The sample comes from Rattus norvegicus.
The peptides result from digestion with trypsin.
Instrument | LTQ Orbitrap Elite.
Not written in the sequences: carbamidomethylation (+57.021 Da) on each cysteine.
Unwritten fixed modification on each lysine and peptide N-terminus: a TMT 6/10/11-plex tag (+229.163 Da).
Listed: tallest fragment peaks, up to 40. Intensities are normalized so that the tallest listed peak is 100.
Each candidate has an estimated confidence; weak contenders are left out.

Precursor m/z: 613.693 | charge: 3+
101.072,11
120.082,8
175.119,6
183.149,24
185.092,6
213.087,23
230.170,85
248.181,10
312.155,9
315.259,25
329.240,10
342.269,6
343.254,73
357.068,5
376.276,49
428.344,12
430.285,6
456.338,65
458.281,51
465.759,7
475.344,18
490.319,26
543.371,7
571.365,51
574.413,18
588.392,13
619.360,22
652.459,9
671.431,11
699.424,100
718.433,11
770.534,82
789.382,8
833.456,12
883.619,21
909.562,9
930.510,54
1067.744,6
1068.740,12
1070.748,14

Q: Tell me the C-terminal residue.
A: K (lysine).

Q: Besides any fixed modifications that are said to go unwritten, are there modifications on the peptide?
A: No, nothing to report.

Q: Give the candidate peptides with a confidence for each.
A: {"VEIQPLPDVENK": "99%"}

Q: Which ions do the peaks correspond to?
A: y1 376.28 | y2 490.32 | y3 619.36 | y4 718.43 | y5 833.46 | y6 930.51 | y6++ 465.76 | b1 329.24 | b2 458.28 | b3 571.37 | b4 699.42 | b6 909.56 | a2 430.29 | a3 543.37 | a4 671.43 | internal PD-CO 185.09 | internal PD 213.09 | internal PDV 312.16 | Imm-Q 101.07 | tag ion 230.17

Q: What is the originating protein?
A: MAP7 domain-containing protein 2 (Map7d2, D4A4L4), residues 598 to 609.